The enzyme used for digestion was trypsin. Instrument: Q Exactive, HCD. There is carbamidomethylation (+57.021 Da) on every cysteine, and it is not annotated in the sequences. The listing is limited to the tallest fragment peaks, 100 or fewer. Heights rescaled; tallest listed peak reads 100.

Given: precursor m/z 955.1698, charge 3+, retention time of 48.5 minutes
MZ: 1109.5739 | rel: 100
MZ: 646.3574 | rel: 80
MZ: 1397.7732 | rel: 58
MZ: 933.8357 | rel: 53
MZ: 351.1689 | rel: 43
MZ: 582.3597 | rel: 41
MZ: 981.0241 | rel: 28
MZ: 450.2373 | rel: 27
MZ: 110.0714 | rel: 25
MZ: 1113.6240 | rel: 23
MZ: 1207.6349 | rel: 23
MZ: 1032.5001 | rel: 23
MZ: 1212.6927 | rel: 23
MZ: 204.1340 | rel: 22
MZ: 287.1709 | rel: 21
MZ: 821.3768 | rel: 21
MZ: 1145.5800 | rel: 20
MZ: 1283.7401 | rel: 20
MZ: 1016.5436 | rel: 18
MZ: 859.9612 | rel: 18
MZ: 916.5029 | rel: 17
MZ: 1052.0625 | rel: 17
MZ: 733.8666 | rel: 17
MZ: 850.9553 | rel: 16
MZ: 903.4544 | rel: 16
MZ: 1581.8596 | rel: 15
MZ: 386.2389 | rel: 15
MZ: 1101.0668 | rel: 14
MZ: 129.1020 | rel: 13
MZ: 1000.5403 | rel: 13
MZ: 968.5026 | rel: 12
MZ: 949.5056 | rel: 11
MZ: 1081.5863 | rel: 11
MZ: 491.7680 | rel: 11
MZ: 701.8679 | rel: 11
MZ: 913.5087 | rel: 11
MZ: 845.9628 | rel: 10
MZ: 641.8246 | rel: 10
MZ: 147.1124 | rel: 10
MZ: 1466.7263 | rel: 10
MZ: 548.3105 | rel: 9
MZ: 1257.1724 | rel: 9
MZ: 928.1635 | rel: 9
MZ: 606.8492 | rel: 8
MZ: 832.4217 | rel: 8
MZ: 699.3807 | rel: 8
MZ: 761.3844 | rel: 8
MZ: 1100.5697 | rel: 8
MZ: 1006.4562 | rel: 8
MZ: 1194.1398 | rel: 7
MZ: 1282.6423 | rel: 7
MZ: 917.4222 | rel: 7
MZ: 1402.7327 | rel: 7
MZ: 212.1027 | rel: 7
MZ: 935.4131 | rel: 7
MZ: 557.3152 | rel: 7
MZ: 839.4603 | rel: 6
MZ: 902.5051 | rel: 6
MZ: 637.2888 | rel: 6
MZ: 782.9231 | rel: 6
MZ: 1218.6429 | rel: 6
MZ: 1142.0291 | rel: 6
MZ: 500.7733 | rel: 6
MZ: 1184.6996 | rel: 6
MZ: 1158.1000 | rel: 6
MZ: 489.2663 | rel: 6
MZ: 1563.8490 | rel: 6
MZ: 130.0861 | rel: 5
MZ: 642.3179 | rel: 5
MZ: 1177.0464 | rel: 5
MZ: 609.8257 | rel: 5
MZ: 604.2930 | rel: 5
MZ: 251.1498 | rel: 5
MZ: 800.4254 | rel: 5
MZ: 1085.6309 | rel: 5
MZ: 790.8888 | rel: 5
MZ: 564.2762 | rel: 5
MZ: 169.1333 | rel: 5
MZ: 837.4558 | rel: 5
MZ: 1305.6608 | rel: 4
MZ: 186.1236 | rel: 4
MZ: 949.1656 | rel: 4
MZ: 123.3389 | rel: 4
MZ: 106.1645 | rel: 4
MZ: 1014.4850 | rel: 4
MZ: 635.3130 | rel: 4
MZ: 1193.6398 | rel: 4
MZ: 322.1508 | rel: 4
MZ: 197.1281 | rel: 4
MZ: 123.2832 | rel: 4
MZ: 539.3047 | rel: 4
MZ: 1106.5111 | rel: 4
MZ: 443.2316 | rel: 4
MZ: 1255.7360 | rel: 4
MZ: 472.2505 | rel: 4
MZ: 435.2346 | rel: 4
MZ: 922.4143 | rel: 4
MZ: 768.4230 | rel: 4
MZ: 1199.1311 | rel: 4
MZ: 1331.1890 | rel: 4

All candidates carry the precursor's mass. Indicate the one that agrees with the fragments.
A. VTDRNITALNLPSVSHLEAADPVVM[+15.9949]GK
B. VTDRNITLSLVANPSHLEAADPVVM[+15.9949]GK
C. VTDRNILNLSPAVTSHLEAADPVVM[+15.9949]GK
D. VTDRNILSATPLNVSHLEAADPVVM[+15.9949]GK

B, which is VTDRNITLSLVANPSHLEAADPVVM[+15.9949]GK.

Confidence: 99%
Peaks accounted for: Imm-H = 110.0714 | y(1)-H2O = 129.1020 | y(1)-NH3 = 130.0861 | y(1) = 147.1124 | internal-PV-CO = 169.1333 | y(2)-H2O = 186.1236 | internal-PV = 197.1281 | y(2) = 204.1340 | internal-NP = 212.1027 | internal-HL = 251.1498 | y(3)-CH4SO = 287.1709 | internal-PSH = 322.1508 | y(3) = 351.1689 | y(4)-CH4SO = 386.2389 | internal-PSHL = 435.2346 | y(9)-H2O++ = 443.2316 | y(4) = 450.2373 | b(4) = 472.2505 | b(9)-H2O++ = 491.7680 | b(9)++ = 500.7733 | b(10)-H2O++ = 548.3105 | b(10)++ = 557.3152 | internal-PSHLE = 564.2762 | y(6)-CH4SO = 582.3597 | b(11)++ = 606.8492 | y(12)-CH4SO++ = 609.8257 | internal-PSHLEA = 635.3130 | y(12)++ = 641.8246 | y(6) = 646.3574 | b(6) = 699.3807 | y(14)-CH4SO++ = 701.8679 | y(14)++ = 733.8666 | y(7) = 761.3844 | y(8)-CH4SO = 768.4230 | b(15)-NH3++ = 782.9231 | y(15)++ = 790.8888 | b(7) = 800.4254 | y(8) = 832.4217 | y(9)-CH4SO = 839.4603 | b(16)-H2O++ = 850.9553 | b(16)++ = 859.9612 | y(9) = 903.4544 | b(8) = 913.5087 | b(17)++ = 916.5029 | p-CH4SO+++ = 933.8357 | p-H2O+++ = 949.1656 | p-H2O+++ M+1 = 949.5056 | y(10)-CH4SO = 968.5026 | b(18)++ = 981.0241 | b(9) = 1000.5403 | y(10)-H2O = 1014.4850 | b(19)++ = 1016.5436 | y(10) = 1032.5001 | b(20)++ = 1052.0625 | y(11)-CH4SO = 1081.5863 | a(10) = 1085.6309 | b(21)-H2O++ = 1100.5697 | b(21)-NH3++ = 1101.0668 | b(21)++ = 1109.5739 | b(10) = 1113.6240 | y(11) = 1145.5800 | b(22)++ = 1158.1000 | a(11) = 1184.6996 | b(23)-NH3++ = 1199.1311 | b(23)++ = 1207.6349 | b(11) = 1212.6927 | y(12)-CH4SO = 1218.6429 | a(12) = 1255.7360 | b(24)++ = 1257.1724 | y(12) = 1282.6423 | b(12) = 1283.7401 | b(13) = 1397.7732 | y(14)-CH4SO = 1402.7327 | y(14) = 1466.7263 | b(15)-H2O = 1563.8490 | b(15) = 1581.8596